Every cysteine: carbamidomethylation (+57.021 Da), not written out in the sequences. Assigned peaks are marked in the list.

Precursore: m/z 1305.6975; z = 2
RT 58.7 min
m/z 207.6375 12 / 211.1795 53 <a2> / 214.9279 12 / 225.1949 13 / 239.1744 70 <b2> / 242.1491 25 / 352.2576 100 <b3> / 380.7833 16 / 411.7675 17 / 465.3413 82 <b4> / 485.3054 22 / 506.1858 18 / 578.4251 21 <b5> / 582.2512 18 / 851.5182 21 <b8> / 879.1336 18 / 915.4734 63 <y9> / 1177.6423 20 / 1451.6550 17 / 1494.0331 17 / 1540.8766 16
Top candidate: [+26.0157]-VIILLTDGVNNAGFIEPETAADIAK (confidence 40%)
Precursor neutral mass: 2609.380 Da

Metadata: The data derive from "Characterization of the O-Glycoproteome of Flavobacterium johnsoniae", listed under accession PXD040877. The sample analysed here came from Flavobacterium johnsoniae UW101. Conditions of this sample: strain: UW101; material: soluble fraction; extract: SDS-PAGE gel bands, trypsin digest. Proteins were proteolysed with trypsin. Source instrument: Orbitrap Fusion Lumos.